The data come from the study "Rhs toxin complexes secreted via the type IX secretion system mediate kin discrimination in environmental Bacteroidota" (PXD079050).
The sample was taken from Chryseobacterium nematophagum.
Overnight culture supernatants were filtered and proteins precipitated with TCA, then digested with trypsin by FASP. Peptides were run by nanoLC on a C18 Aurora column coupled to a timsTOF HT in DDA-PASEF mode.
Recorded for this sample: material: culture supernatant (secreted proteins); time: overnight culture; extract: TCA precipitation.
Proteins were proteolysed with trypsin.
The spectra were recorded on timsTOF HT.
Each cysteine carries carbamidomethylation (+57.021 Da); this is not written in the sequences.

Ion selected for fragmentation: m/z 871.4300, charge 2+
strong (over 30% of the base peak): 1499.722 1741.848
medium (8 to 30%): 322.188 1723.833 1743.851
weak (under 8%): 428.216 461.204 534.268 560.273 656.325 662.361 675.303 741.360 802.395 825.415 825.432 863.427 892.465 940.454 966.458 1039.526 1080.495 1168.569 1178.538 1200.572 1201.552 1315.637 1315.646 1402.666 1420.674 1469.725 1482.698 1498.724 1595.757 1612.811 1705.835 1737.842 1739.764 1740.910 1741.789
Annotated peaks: y2 322.19, y4 534.27, y5 662.36, y6 825.43, y7 940.45, y8 1039.53, y9 1168.57, y10 1315.64, y11 1402.67, y12 1499.72, y13 1612.81, b7 802.40, b9 1080.50, b12 1420.67, y12-NH3 1482.70, y12-H2O++ 741.36, y13-NH3 1595.76, prec 1741.85, int PSFE 461.20, int PSFEV 560.27, int PSFEVD 675.30
Assignment: EIPSFEVDYKPDFR
Posterior probability: 99%
Modified residues: none
Calculated monoisotopic mass: 1740.8359 Da
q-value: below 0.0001
Precursor neutral mass: 1740.845 Da
Order not shown by the fragments: P11-D12, F13-R14